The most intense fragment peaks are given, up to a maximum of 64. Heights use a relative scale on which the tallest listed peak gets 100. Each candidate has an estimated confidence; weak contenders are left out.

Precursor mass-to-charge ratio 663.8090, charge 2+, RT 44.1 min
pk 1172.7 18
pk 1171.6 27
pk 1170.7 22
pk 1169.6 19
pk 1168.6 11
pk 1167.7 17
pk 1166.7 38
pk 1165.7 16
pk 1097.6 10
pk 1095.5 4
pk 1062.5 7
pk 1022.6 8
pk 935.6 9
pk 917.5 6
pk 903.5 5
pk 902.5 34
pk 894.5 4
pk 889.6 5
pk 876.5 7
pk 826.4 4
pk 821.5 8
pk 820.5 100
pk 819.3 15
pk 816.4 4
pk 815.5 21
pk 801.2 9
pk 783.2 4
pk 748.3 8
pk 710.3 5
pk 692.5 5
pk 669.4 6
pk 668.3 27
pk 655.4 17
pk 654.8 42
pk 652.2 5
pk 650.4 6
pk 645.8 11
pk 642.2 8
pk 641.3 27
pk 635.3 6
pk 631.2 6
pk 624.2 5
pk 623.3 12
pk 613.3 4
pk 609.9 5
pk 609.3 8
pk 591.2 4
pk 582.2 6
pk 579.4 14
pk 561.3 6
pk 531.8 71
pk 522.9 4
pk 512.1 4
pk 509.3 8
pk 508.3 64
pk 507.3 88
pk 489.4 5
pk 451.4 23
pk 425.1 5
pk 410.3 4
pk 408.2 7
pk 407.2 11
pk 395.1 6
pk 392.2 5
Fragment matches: y1 (451.4), y3 (668.3), y4 (815.5), y5 (902.5), y6 (1062.5), y6^2 (531.8), b3 (425.1), b4 (512.1), b6 (819.3), b7 (876.5), y3-H2O (650.4), b3-H2O (407.2), b5-H2O (641.3), precursor-H2O^2 (654.8), b5-H2O iso1 (642.2), y3 iso1 (669.4), y4 iso1 (816.4), y5 iso1 (903.5)
Peptide candidates:
1. YTC[Carbamidomethyl]SFC[Carbamidomethyl]GK[TMTpro] | confident, 99%
PTMs: carbamidomethylation on C3, carbamidomethylation on C6 and a TMTpro tag on K8 | Formula: C51[13C]7H88N12[15N]2O17S2 | Precursor mass error: -2.6 ppm | Cleavages seen: 6 of 7 | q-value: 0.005 | Precursor neutral mass: 1325.603 Da

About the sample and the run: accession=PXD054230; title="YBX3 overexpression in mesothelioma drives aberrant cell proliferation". Taxon: Homo sapiens. The study examines changes in RNA-binding proteins in malignant pleural mesothelioma using orthogonal organic phase separation (OOPS). Interfaces (RNA-bound proteins) and inputs (total proteome) of three patient-derived mesothelioma cell lines and healthy primary control cells grown under standard conditions were TMT-multiplexed and analysed, with each deposited result covering all cell lines. The peptides come from proteins digested with trypsin. Measured on Orbitrap Fusion Lumos (CID). The fragment scans are low resolution (about ±0.5 m/z).